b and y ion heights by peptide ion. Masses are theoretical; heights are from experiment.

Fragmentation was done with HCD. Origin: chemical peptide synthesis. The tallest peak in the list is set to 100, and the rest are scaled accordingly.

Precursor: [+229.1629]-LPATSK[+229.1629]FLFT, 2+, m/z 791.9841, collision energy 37
267.1339 2 y2
343.2543 100 b1
440.3070 3 b2
511.3441 5 b3
528.8445 13 b6++
602.3787 23 b7++
612.3918 4 b4
620.8606 3 y9++
658.9208 26 b8++
699.4238 3 b5
732.4550 13 b9++
884.5443 4 y5
971.5764 4 y6
1072.6240 4 y7
1143.6611 2 y8
1240.7139 35 y9

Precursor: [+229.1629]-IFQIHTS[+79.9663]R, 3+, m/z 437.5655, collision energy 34
175.1190 13 y1
343.2543 47 b1
434.7657 4 b5++
490.3227 73 b2
580.2239 2 y4
618.3813 100 b3
731.4653 24 b4

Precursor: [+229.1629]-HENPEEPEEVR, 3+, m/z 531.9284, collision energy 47
175.1190 52 y1
184.1182 17 b1++
248.6395 20 b2++
274.1874 71 y2
305.6609 77 b3++
315.1663 8 y5++
354.1873 15 b4++
367.2291 100 b1
403.2299 26 y3
496.2717 64 b2
532.2725 23 y4
610.3146 89 b3
629.3253 88 y5
707.3674 2 b4
758.3679 16 y6
836.4100 3 b5
887.4105 9 y7
984.4633 5 y8

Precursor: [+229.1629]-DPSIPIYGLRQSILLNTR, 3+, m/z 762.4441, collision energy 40
175.1190 40 y1
276.1666 6 y2
345.1971 62 b1
365.2345 4 y6++
390.2096 5 y3
442.2499 3 b2
503.2936 7 y4
529.2819 26 b3
607.3724 1 y10++
616.3777 10 y5
635.8831 3 y11++
642.3660 49 b4
671.3900 3 b10++
717.4148 4 y12++
729.4617 8 y6
735.4193 2 b11++
778.9354 9 b12++
816.4938 12 y7
822.4832 17 y14++
835.4774 12 b13++
852.5028 12 b6
879.0253 4 y15++
892.0194 12 b14++
922.5413 2 y16++
944.5524 16 y8
948.5615 4 b15++
971.0676 100 y17++
1005.5829 3 b16++
1015.5662 3 b7
1056.1067 4 b17++
1072.5876 4 b8
1185.6716 2 b9

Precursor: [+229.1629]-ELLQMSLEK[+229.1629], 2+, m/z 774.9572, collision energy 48
359.2128 100 b1
376.2757 20 y1
472.2969 50 b2
505.3183 9 y2
585.3809 23 b3
618.4024 3 y3
705.4344 5 y4
713.4395 17 b4
836.4749 3 y5
844.4800 3 b5
931.5120 2 b6

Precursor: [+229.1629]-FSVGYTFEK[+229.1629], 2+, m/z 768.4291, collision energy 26
376.2757 69 y1
377.2386 77 b1
464.2707 60 b2
505.3183 27 y2
563.3391 67 b3
620.3605 34 b4
652.3867 36 y3
753.4344 62 y4
783.4238 42 b5
884.4716 27 b6
916.4977 24 y5
973.5192 100 y6
1031.5399 9 b7
1072.5876 35 y7
1159.6196 75 y8
1160.5825 69 b8